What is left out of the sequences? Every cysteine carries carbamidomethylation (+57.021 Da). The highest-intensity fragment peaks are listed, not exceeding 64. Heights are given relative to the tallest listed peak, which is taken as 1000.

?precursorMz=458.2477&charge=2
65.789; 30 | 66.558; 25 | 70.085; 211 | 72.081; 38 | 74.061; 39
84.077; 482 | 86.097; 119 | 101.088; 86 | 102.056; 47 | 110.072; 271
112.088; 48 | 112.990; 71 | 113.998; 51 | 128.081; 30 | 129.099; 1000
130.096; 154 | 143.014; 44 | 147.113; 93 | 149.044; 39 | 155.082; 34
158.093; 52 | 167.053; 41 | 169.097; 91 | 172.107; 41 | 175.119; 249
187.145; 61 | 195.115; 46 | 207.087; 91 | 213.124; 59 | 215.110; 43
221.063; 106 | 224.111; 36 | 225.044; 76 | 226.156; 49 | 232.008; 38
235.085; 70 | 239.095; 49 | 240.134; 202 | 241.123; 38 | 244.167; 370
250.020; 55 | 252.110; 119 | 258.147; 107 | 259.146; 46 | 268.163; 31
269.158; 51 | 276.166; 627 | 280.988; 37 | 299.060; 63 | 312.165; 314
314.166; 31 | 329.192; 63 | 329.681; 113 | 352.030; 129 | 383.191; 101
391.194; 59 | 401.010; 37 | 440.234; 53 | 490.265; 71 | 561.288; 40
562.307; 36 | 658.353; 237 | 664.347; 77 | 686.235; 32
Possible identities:
* KEPAVDTR	very high, 99%
Formula: C38H66N12O14
Theoretical neutral mass: 914.4821 Da
Precursor error: -1.4 ppm
Intensity explained: 28%
Backbone bonds with an ion: 5 of 7
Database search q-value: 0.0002
Species: Streptococcus pneumoniae
Neutral mass: 914.481 Da
Ion assignments: 175.12: y1 | 276.17: y2 | 391.19: y3 | 490.27: y4 | 658.35: y6 | 329.68: y6^2+ | 258.15: b2 | 158.09: y1-17 | 240.13: b2-18 | 241.12: b2-17 | 383.19: internal PAVD | 72.08: Imm-V | 74.06: Imm-T | 102.06: Imm-E | 112.09: Imm-R-17

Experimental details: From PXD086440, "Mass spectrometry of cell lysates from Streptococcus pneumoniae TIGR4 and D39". Species listed for the study: Streptococcus pneumoniae TIGR4 and Streptococcus pneumoniae D39. Proteins were cut into peptides with trypsin. Recorded on Q Exactive HF.